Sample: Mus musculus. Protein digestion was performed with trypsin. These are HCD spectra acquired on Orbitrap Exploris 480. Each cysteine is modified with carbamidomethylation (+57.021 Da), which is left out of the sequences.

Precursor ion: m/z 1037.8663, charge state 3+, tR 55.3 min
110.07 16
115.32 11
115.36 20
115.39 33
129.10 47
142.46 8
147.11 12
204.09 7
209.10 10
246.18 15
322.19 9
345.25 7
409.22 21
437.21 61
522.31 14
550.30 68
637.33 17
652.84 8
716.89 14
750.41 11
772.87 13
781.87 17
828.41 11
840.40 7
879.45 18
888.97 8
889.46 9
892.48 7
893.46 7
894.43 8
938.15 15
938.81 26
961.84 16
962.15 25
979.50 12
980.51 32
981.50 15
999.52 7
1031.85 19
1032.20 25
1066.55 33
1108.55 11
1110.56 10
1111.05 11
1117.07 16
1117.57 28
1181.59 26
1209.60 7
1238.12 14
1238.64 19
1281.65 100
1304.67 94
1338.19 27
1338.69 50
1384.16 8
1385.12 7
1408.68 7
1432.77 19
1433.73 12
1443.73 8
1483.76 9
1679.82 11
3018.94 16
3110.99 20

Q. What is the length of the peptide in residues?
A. 29 residues.

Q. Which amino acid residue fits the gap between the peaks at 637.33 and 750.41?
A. The step is 113.08; leucine or isoleucine (L/I) has residue mass 113.08 and matches it.

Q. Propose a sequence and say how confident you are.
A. {"VEAHISLETPEEGTSVKPVESPTYADVVK": "confident, 99%"}

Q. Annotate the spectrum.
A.
Imm-H	110.07
y1-H2O	129.10
y1	147.11
internal AH	209.10
y2	246.18
internal AHI	322.19
y3	345.25
a4	409.22
b4	437.21
a5	522.31
b5	550.30
b6	637.33
y12^2	652.84
y13^2	716.89
b7	750.41
b15-H2O^2	781.87
b16^2	840.40
b8	879.45
y17^2	888.97
y8	892.48
y26^3	938.15
y9	979.50
b9	980.51
parent-H2O^3	1031.85
parent-NH3^3	1032.20
y20^2	1066.55
y10	1108.55
b21^2	1110.56
y21^2	1117.07
y21^2+i	1117.57
y22^2	1181.59
b23^2	1209.60
y23^2	1238.12
y24^2	1281.65
y12	1304.67
y25^2	1338.19
y25^2+i	1338.69
b26^2	1384.16
y13	1432.77
b27^2	1433.73
b16	1679.82